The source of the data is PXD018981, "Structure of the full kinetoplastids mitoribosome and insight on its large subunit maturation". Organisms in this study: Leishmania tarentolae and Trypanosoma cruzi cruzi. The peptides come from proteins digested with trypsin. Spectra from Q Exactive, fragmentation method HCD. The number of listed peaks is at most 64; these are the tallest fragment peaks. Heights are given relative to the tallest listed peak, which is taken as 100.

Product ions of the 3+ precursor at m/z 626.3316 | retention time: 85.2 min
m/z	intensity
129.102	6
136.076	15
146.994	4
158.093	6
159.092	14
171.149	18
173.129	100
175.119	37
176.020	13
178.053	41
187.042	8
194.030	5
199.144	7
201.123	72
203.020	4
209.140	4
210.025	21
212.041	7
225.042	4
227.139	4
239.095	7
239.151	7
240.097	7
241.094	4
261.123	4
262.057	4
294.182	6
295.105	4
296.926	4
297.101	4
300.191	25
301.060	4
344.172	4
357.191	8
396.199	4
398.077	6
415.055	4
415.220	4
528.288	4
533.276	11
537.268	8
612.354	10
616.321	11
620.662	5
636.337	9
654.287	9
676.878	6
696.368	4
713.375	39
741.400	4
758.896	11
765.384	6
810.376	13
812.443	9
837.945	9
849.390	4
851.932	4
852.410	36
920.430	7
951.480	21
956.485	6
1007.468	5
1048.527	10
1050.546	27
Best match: [Gln->pyro-Glu]-QQREEGVVRVPPASWR
Confidence: very strong, 99%
Not ruled out: none found
Mods: cyclisation to pyroglutamate on the N-terminus; Calculated monoisotopic mass: 1875.9704 Da; Share of listed intensity explained: 29%; Protein: Uncharacterized protein (LtaPh_1612200, A0A640KCQ4)
Fragment assignments: 158.093 [y1-NH3]; 159.092 [imm(W)]; 175.119 [y1]; 240.097 [b2]; 294.182 [internal VPP]; 344.172 [y2-NH3]; 357.191 [y6(2+)]; 396.199 [b3]; 533.276 [b9(2+)]; 612.354 [y11(2+)]; 616.321 [y5]; 620.662 [prec-NH3(3+)]; 654.287 [b5]; 676.878 [y12(2+)]; 713.375 [y6]; 741.400 [y13(2+)]; 758.896 [b14(2+)]; 810.376 [b7]; 812.443 [y7]; 851.932 [b15(2+)]; 1048.527 [b9-NH3]